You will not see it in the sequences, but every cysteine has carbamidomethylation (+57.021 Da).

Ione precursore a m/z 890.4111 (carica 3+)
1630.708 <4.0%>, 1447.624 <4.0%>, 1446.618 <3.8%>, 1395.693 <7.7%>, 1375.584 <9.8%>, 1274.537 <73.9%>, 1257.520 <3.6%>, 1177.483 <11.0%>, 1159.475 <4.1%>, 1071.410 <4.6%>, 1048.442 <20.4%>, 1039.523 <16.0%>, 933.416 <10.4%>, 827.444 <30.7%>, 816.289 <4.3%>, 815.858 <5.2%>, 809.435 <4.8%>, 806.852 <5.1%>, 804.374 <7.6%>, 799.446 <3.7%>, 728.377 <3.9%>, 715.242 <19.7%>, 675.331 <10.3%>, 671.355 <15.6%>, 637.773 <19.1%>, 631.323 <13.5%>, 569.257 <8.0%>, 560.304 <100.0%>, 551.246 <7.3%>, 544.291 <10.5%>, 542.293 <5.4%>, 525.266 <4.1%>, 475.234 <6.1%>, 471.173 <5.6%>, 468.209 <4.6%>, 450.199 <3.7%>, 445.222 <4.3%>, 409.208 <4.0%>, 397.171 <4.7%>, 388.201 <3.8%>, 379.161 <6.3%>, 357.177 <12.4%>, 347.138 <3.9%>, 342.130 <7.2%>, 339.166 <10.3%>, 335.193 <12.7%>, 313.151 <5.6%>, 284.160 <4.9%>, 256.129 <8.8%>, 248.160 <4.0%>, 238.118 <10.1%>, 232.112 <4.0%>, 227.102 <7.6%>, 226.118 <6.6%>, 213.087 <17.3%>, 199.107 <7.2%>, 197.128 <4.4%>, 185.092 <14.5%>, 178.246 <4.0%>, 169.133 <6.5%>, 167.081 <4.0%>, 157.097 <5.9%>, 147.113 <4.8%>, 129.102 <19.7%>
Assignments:
y1 147.113
y2 248.160
y3 335.193
y5 560.304
y6 675.331
y7 804.374
y8 933.416
y9 1048.442
y10 1177.483
y11 1274.537
y11++ 637.773
y12 1375.584
y13 1446.618
y15 1630.708
y15++ 815.858
b2 157.097
b4 445.222
b5 544.291
b6 631.323
b7 728.377
b8 827.444
b10 1039.523
b14 1395.693
y5-H2O 542.293
y10-H2O 1159.475
y11-NH3 1257.520
y15-H2O++ 806.852
b8-H2O 809.435
a2 129.102
a8 799.446
int(SP-H2O) 167.081
int(PV-CO) 169.133
int(SP) 185.092
int(PV) 197.128
int(TP) 199.107
int(PD) 213.087
int(PQ) 226.118
int(PE) 227.102
int(PSA-H2O) 238.118
int(PSA) 256.129
int(VSP) 284.160
int(PQS) 313.151
int(PED) 342.130
int(CVS) 347.138
int(PSAT) 357.177
int(VKC) 388.201
int(PDPS) 397.171
int(PVPD) 409.208
int(PDPSA) 468.209
int(PEDE) 471.173
int(KCVS) 475.234
int(PDPSAT) 569.257
int(PEDEED) 715.242
y13 isotope 1447.624
Sequence: GVKCVSPVPDPSATPEDEEDPQSTK
Probability correct: 0.99
Calculated mass: 2668.2174 Da
Precursor error: -2.2 ppm
Explained intensity: 91%
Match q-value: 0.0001
Measured neutral mass: 2668.211 Da

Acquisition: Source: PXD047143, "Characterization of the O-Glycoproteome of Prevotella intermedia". The sample analysed here came from Prevotella intermedia ATCC 25611 = DSM 20706. Conditions of this sample: strain: ATCC 25611. Proteins were subjected to digestion with trypsin. The mass spectrometer used for acquisition was Orbitrap Fusion Lumos.